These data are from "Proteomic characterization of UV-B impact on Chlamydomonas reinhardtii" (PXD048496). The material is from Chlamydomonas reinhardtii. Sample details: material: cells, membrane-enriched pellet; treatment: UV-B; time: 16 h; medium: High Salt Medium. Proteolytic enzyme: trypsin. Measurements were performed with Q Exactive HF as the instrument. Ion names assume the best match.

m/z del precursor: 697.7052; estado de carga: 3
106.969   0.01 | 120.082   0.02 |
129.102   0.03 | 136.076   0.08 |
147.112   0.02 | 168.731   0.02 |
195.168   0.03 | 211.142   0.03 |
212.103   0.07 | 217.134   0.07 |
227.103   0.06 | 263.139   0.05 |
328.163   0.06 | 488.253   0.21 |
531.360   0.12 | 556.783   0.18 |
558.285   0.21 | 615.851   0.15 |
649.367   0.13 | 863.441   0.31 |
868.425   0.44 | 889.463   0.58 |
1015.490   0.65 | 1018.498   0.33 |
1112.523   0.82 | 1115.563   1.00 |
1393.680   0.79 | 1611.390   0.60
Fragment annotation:
  129.102 y1-18
  136.076 immonium Y
  147.112 y1
  263.139 b2
  488.253 int(YLPN)
  531.360 y5
  558.285 y11^2+
  889.463 y9
  1018.498 y10
  1115.563 y11
Putative peptide: VYLPNIYIPEGEGDALSLK
Probability correct: 0.90
Other candidates: none in contention
Modified residues: none
Matched intensity: 37%
Cleavages seen: 6 of 18
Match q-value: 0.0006
Protein match: DNA-directed RNA polymerase subunit alpha (rpoA, Q8HUH2)
Taxon: Chlamydomonas reinhardtii